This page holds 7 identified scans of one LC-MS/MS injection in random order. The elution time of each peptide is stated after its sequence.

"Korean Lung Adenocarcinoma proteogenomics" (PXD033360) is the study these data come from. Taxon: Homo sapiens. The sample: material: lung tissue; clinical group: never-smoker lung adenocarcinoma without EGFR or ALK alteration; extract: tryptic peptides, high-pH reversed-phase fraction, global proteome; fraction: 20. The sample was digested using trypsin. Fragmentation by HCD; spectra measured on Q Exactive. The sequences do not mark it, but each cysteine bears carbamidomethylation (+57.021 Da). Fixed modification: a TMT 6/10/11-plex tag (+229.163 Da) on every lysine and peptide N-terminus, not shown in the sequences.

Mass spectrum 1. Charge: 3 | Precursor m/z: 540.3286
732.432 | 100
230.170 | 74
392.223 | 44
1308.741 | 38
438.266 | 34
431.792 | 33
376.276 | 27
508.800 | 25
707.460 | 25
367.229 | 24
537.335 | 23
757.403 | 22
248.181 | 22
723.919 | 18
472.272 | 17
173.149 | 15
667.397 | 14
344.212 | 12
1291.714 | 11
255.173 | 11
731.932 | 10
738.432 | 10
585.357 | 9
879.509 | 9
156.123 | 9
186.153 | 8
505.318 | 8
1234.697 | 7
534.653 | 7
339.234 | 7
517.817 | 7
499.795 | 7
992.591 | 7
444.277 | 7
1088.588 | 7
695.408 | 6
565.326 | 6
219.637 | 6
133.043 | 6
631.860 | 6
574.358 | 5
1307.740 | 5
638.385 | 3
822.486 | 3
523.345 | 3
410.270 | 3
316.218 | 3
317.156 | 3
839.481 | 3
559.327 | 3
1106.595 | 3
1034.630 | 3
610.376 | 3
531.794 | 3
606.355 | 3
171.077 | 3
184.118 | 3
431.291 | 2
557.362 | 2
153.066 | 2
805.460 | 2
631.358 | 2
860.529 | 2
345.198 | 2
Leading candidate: NQIGDKEK, firm, 99%
Annotation:
732.432 | 100 none
230.170 | 74 tag ion
392.223 | 44 none
1308.741 | 38 none
438.266 | 34 none
431.792 | 33 y3^2
376.276 | 27 y1
508.800 | 25 none
707.460 | 25 none
367.229 | 24 none
537.335 | 23 none
757.403 | 22 b5
248.181 | 22 none
723.919 | 18 none
472.272 | 17 b2
173.149 | 15 none
667.397 | 14 none
344.212 | 12 b1
1291.714 | 11 none
255.173 | 11 none
731.932 | 10 none
738.432 | 10 none
585.357 | 9 b3
879.509 | 9 none
156.123 | 9 none
186.153 | 8 none
505.318 | 8 y2
1234.697 | 7 none
534.653 | 7 precursor-17^3
339.234 | 7 none
517.817 | 7 y5^2
499.795 | 7 none
992.591 | 7 none
444.277 | 7 a2
1088.588 | 7 none
695.408 | 6 none
565.326 | 6 none
219.637 | 6 none
133.043 | 6 none
631.860 | 6 none
574.358 | 5 y6^2
1307.740 | 5 none
638.385 | 3 y7^2
822.486 | 3 none
523.345 | 3 none
410.270 | 3 none
316.218 | 3 a1
317.156 | 3 none
839.481 | 3 none
559.327 | 3 none
1106.595 | 3 none
1034.630 | 3 y5
610.376 | 3 none
531.794 | 3 none
606.355 | 3 none
171.077 | 3 none
184.118 | 3 none
431.291 | 2 none
557.362 | 2 a3
153.066 | 2 none
805.460 | 2 none
631.358 | 2 none
860.529 | 2 none
345.198 | 2 none
RT: 90.6 min

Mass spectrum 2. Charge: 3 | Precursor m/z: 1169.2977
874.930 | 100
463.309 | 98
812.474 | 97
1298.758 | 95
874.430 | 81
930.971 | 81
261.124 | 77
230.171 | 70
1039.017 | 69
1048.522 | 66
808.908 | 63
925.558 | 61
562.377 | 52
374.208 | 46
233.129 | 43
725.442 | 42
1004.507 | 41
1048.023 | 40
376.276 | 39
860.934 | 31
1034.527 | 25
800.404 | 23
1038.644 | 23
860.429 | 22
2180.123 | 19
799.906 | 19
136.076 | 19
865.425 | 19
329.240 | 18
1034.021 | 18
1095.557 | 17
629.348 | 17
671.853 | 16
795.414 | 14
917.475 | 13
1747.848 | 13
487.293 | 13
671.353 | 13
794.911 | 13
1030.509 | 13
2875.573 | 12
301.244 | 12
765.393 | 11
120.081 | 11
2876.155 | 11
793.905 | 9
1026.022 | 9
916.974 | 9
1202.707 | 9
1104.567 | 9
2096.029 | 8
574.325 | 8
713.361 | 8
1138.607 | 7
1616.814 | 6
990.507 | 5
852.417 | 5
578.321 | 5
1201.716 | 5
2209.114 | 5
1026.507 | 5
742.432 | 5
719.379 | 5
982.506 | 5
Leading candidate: VNGELRQEGETSSMIFSIPYIISYVSK, firm, 99%
Annotation:
874.930 | 100 b14^2 isotope
463.309 | 98 y2
812.474 | 97 y5
1298.758 | 95 y9
874.430 | 81 b14^2
930.971 | 81 b15^2
261.124 | 77 int PY
230.171 | 70 tag ion
1039.017 | 69 b17-18^2
1048.522 | 66 b17^2 isotope
808.908 | 63 b13^2
925.558 | 61 y6
562.377 | 52 y3
374.208 | 46 int IPY
233.129 | 43 int PY-28
725.442 | 42 y4
1004.507 | 41 b16^2
1048.023 | 40 b17^2
376.276 | 39 y1
860.934 | 31 none
1034.527 | 25 none
800.404 | 23 b13-17^2
1038.644 | 23 y7
860.429 | 22 none
2180.123 | 19 none
799.906 | 19 b13-18^2
136.076 | 19 immonium Y
865.425 | 19 b14-18^2
329.240 | 18 b1
1034.021 | 18 none
1095.557 | 17 b18-18^2
629.348 | 17 b4
671.853 | 16 b10^2 isotope
795.414 | 14 none
917.475 | 13 none
1747.848 | 13 b14
487.293 | 13 int IPYI
671.353 | 13 b10^2
794.911 | 13 none
1030.509 | 13 none
2875.573 | 12 none
301.244 | 12 a1
765.393 | 11 b12^2
120.081 | 11 immonium F
2876.155 | 11 none
793.905 | 9 none
1026.022 | 9 none
916.974 | 9 none
1202.707 | 9 none
1104.567 | 9 b18^2
2096.029 | 8 none
574.325 | 8 int PYIIS
713.361 | 8 b11-17^2
1138.607 | 7 b8-17
1616.814 | 6 b13
990.507 | 5 none
852.417 | 5 none
578.321 | 5 b8^2
1201.716 | 5 y8
2209.114 | 5 none
1026.507 | 5 none
742.432 | 5 b5
719.379 | 5 none
982.506 | 5 none
RT: 179.5 min

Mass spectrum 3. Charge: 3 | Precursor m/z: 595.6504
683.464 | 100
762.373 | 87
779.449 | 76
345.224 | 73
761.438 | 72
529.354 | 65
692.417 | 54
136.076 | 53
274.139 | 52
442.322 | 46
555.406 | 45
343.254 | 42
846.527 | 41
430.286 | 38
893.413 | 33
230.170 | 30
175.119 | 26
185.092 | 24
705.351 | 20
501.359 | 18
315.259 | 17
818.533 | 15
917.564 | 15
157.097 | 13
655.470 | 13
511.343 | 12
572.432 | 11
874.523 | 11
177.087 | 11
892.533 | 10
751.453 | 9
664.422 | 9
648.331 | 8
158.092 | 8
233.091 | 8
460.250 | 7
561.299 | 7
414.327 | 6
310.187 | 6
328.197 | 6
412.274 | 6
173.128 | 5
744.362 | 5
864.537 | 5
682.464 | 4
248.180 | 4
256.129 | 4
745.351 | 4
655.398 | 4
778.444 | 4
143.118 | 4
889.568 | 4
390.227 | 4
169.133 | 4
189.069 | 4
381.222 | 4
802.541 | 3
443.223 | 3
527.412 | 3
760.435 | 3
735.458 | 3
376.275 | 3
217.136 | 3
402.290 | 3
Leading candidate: ISVYSIMGGSTDGLR, firm, 99%
Annotation:
683.464 | 100 none
762.373 | 87 y8
779.449 | 76 b5
345.224 | 73 y3
761.438 | 72 b5-18
529.354 | 65 b3
692.417 | 54 b4
136.076 | 53 immonium Y
274.139 | 52 none
442.322 | 46 none
555.406 | 45 none
343.254 | 42 b1
846.527 | 41 none
430.286 | 38 b2
893.413 | 33 y9
230.170 | 30 tag ion
175.119 | 26 y1
185.092 | 24 none
705.351 | 20 y7
501.359 | 18 a3
315.259 | 17 a1
818.533 | 15 none
917.564 | 15 none
157.097 | 13 none
655.470 | 13 none
511.343 | 12 b3-18
572.432 | 11 none
874.523 | 11 b6-18
177.087 | 11 none
892.533 | 10 b6
751.453 | 9 a5
664.422 | 9 a4
648.331 | 8 y6
158.092 | 8 y1-17
233.091 | 8 none
460.250 | 7 y4
561.299 | 7 y5
414.327 | 6 none
310.187 | 6 none
328.197 | 6 y3-17
412.274 | 6 b2-18
173.128 | 5 none
744.362 | 5 y8-18
864.537 | 5 a6
682.464 | 4 none
248.180 | 4 none
256.129 | 4 none
745.351 | 4 y8-17
655.398 | 4 none
778.444 | 4 none
143.118 | 4 none
889.568 | 4 none
390.227 | 4 none
169.133 | 4 none
189.069 | 4 int MG
381.222 | 4 none
802.541 | 3 none
443.223 | 3 y4-17
527.412 | 3 none
760.435 | 3 none
735.458 | 3 none
376.275 | 3 none
217.136 | 3 none
402.290 | 3 a2
RT: 164.0 min

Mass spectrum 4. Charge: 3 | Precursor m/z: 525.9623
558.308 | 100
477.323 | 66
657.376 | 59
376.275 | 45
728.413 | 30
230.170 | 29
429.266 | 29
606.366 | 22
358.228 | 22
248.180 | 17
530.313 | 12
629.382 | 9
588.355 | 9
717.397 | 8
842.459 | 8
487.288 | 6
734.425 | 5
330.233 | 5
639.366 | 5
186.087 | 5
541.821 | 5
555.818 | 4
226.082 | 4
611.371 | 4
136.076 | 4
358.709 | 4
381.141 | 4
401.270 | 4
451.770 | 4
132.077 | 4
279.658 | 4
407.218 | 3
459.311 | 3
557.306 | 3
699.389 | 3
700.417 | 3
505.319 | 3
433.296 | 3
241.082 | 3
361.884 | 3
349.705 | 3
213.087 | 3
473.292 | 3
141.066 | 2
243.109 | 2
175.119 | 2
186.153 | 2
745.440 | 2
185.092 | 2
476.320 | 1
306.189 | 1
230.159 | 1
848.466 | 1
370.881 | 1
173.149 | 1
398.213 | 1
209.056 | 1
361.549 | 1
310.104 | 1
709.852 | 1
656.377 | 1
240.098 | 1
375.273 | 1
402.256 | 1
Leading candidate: QAEVANQETK, firm, 99%
Annotation:
558.308 | 100 b3
477.323 | 66 y2
657.376 | 59 b4
376.275 | 45 y1
728.413 | 30 b5
230.170 | 29 tag ion
429.266 | 29 b2
606.366 | 22 y3
358.228 | 22 b1
248.180 | 17 none
530.313 | 12 a3
629.382 | 9 a4
588.355 | 9 y3-18
717.397 | 8 y4-17
842.459 | 8 b6
487.288 | 6 none
734.425 | 5 y4
330.233 | 5 a1
639.366 | 5 b4-18
186.087 | 5 int AN
541.821 | 5 none
555.818 | 4 none
226.082 | 4 none
611.371 | 4 none
136.076 | 4 none
358.709 | 4 y4-18^2
381.141 | 4 none
401.270 | 4 a2
451.770 | 4 none
132.077 | 4 none
279.658 | 4 none
407.218 | 3 none
459.311 | 3 y2-18
557.306 | 3 none
699.389 | 3 none
700.417 | 3 a5
505.319 | 3 none
433.296 | 3 none
241.082 | 3 none
361.884 | 3 none
349.705 | 3 none
213.087 | 3 none
473.292 | 3 none
141.066 | 2 none
243.109 | 2 int NQ
175.119 | 2 none
186.153 | 2 none
745.440 | 2 none
185.092 | 2 none
476.320 | 1 none
306.189 | 1 none
230.159 | 1 y2-18^2
848.466 | 1 y5
370.881 | 1 none
173.149 | 1 none
398.213 | 1 none
209.056 | 1 none
361.549 | 1 none
310.104 | 1 none
709.852 | 1 none
656.377 | 1 none
240.098 | 1 none
375.273 | 1 none
402.256 | 1 none
RT: 88.5 min

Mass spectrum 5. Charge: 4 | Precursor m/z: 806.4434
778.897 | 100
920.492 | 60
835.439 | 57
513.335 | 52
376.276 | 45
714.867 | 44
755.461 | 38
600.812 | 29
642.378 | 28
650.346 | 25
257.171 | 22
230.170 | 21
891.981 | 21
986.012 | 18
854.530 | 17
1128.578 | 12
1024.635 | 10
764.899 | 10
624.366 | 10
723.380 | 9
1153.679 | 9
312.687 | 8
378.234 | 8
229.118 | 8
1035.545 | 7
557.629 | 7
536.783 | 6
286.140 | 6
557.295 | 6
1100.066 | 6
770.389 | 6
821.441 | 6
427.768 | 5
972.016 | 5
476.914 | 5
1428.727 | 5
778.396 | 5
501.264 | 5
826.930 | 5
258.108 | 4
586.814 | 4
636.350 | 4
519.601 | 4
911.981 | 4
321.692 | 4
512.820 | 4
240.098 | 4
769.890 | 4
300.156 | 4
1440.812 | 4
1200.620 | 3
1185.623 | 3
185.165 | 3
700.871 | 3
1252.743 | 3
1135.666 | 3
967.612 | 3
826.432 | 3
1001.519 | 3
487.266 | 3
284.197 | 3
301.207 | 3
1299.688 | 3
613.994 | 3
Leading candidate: ATGREQEAQVEQLLGMVEGLVLEHK, firm, 99%
Annotation:
778.897 | 100 b12^2
920.492 | 60 b15^2
835.439 | 57 b13^2
513.335 | 52 y2
376.276 | 45 y1
714.867 | 44 b11^2
755.461 | 38 y4
600.812 | 29 b9^2
642.378 | 28 y3
650.346 | 25 b10^2
257.171 | 22 y2^2
230.170 | 21 tag ion
891.981 | 21 b14^2
986.012 | 18 b16^2
854.530 | 17 y5
1128.578 | 12 b19^2
1024.635 | 10 y7
764.899 | 10 none
624.366 | 10 y3-18
723.380 | 9 none
1153.679 | 9 y8
312.687 | 8 y3-18^2
378.234 | 8 y4^2
229.118 | 8 int VE
1035.545 | 7 b17^2
557.629 | 7 none
536.783 | 6 b8^2
286.140 | 6 int VEG
557.295 | 6 none
1100.066 | 6 b18^2
770.389 | 6 b12-17^2
821.441 | 6 none
427.768 | 5 y5^2
972.016 | 5 none
476.914 | 5 none
1428.727 | 5 b11
778.396 | 5 none
501.264 | 5 b7^2
826.930 | 5 b13-17^2
258.108 | 4 int EQ
586.814 | 4 none
636.350 | 4 none
519.601 | 4 none
911.981 | 4 b15-17^2
321.692 | 4 y3^2
512.820 | 4 y7^2
240.098 | 4 int EQ-18
769.890 | 4 b12-18^2
300.156 | 4 int EGL
1440.812 | 4 y11
1200.620 | 3 b9
1185.623 | 3 none
185.165 | 3 none
700.871 | 3 none
1252.743 | 3 y9
1135.666 | 3 y8-18
967.612 | 3 y6
826.432 | 3 b13-18^2
1001.519 | 3 b7
487.266 | 3 none
284.197 | 3 int LLG
301.207 | 3 b1
1299.688 | 3 b10
613.994 | 3 none
RT: 180.0 min

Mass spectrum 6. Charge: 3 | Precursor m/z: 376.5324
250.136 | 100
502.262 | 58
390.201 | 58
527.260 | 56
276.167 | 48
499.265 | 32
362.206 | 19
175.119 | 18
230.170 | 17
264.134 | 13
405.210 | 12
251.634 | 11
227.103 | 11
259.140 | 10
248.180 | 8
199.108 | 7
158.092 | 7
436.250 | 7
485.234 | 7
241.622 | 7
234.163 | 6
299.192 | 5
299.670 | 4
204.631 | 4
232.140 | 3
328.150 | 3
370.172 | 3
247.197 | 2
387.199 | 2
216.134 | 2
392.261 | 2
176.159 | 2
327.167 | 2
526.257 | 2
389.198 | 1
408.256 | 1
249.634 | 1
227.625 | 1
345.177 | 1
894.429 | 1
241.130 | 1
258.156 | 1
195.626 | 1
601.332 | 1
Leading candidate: CHVPETR, firm, 99%
Annotation:
250.136 | 100 none
502.262 | 58 y4
390.201 | 58 b1
527.260 | 56 b2
276.167 | 48 y2
499.265 | 32 a2
362.206 | 19 a1
175.119 | 18 y1
230.170 | 17 tag ion
264.134 | 13 b2^2
405.210 | 12 y3
251.634 | 11 y4^2
227.103 | 11 int PE
259.140 | 10 y2-17
248.180 | 8 none
199.108 | 7 int PE-28
158.092 | 7 y1-17
436.250 | 7 none
485.234 | 7 y4-17
241.622 | 7 none
234.163 | 6 none
299.192 | 5 none
299.670 | 4 none
204.631 | 4 none
232.140 | 3 none
328.150 | 3 int PET
370.172 | 3 none
247.197 | 2 none
387.199 | 2 y3-18
216.134 | 2 none
392.261 | 2 none
176.159 | 2 none
327.167 | 2 none
526.257 | 2 none
389.198 | 1 none
408.256 | 1 none
249.634 | 1 none
227.625 | 1 none
345.177 | 1 none
894.429 | 1 none
241.130 | 1 none
258.156 | 1 y2-18
195.626 | 1 none
601.332 | 1 y5
RT: 66.7 min

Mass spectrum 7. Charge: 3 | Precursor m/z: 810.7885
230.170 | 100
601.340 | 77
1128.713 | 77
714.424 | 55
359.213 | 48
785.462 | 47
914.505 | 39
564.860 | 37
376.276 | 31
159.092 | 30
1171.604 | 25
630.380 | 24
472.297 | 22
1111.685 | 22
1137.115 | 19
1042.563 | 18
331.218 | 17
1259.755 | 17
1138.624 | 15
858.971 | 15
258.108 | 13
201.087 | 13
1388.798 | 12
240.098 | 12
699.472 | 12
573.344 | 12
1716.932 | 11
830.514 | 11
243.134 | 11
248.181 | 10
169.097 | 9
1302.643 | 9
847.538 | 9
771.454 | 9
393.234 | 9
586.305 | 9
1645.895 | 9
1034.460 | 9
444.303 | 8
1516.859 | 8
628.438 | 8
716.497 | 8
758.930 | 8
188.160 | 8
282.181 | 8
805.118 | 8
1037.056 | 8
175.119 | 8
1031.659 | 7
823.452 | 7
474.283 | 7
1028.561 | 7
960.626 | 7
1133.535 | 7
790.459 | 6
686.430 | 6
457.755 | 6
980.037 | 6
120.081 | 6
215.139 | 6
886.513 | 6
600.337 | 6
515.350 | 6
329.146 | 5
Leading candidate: EIEIAEQEMPALMALRK, firm, 99%
Annotation:
230.170 | 100 tag ion
601.340 | 77 b3
1128.713 | 77 y8
714.424 | 55 b4
359.213 | 48 b1
785.462 | 47 b5
914.505 | 39 b6
564.860 | 37 y8^2
376.276 | 31 y1
159.092 | 30 none
1171.604 | 25 b8
630.380 | 24 y9^2
472.297 | 22 b2
1111.685 | 22 y8-17
1137.115 | 19 none
1042.563 | 18 b7
331.218 | 17 a1
1259.755 | 17 y9
1138.624 | 15 none
858.971 | 15 y13^2
258.108 | 13 int EQ
201.087 | 13 int AE
1388.798 | 12 y10
240.098 | 12 int EQ-18
699.472 | 12 y4-17
573.344 | 12 a3
1716.932 | 11 y13
830.514 | 11 y5-17
243.134 | 11 int IE
248.181 | 10 none
169.097 | 9 int PA
1302.643 | 9 b9
847.538 | 9 y5
771.454 | 9 none
393.234 | 9 none
586.305 | 9 none
1645.895 | 9 y12
1034.460 | 9 none
444.303 | 8 a2
1516.859 | 8 y11
628.438 | 8 y3-17
716.497 | 8 y4
758.930 | 8 y11^2
188.160 | 8 none
282.181 | 8 int PAL
805.118 | 8 precursor-17^3
1037.056 | 8 none
175.119 | 8 none
1031.659 | 7 y7
823.452 | 7 y12^2
474.283 | 7 none
1028.561 | 7 none
960.626 | 7 y6
1133.535 | 7 none
790.459 | 6 none
686.430 | 6 a4
457.755 | 6 none
980.037 | 6 y15^2
120.081 | 6 none
215.139 | 6 int IE-28
886.513 | 6 a6
600.337 | 6 none
515.350 | 6 y2-17
329.146 | 5 int AEQ
RT: 164.8 min